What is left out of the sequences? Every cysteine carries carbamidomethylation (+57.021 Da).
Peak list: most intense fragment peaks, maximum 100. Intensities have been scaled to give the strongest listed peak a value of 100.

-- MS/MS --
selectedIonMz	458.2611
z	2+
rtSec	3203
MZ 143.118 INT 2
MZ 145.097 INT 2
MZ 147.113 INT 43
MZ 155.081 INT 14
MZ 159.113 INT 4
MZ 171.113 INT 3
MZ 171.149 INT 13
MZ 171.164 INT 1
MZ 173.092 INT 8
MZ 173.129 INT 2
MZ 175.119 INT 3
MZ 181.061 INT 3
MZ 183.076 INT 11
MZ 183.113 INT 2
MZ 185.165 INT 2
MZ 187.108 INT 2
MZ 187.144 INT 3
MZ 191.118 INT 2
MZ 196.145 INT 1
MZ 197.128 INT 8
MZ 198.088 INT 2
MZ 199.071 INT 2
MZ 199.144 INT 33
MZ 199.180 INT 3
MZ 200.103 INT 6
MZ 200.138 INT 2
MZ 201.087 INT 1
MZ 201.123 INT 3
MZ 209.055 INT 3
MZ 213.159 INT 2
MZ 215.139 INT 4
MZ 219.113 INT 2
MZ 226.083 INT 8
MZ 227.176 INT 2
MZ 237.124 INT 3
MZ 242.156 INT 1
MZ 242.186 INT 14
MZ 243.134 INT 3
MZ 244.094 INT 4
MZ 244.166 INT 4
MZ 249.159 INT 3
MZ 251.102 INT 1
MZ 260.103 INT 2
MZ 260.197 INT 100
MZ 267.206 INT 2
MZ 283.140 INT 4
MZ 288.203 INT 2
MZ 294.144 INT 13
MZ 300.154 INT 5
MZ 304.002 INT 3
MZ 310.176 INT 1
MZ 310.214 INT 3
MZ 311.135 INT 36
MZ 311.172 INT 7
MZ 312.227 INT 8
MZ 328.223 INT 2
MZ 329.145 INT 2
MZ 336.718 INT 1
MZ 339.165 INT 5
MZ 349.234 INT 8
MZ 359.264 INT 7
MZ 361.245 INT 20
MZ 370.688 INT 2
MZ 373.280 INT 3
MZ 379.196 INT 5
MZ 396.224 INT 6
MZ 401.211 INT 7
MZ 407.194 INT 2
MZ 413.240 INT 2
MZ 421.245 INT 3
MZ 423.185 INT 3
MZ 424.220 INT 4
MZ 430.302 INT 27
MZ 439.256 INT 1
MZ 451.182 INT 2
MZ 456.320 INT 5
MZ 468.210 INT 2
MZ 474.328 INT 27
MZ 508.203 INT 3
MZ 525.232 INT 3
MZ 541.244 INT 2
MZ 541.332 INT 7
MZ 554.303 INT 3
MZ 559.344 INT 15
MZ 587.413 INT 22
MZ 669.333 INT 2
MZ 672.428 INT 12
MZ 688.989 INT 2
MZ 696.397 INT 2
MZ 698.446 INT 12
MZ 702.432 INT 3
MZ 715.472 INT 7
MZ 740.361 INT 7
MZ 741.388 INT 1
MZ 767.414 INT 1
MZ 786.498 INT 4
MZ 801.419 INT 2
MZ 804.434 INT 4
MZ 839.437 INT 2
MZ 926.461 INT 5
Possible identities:
1) ENLEGIIK (99%)
Monoisotopic mass: 914.5073 Da
Explained intensity: 36%
Bond coverage: 6 of 7
Protein match: Golgin B1 (GOLGB1, A0AAA9SMB5)
Protein positions: 2346-2353
Species: Bos taurus
Ions assigned:
  147.113 y1
  226.083 b2-H2O
  242.186 y2-H2O
  244.094 b2
  260.197 y2
  300.154 internal LEG
  336.718 y6^2+
  339.165 b3-H2O
  373.280 y3
  413.240 internal LEGI
  430.302 y4
  468.210 b4-H2O
  525.232 b5-H2O
  541.332 y5-H2O
  559.344 y5
  672.428 y6

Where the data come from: Derived from Bos taurus. Protease for the digest: trypsin. How were the spectra acquired? On Q Exactive, using HCD.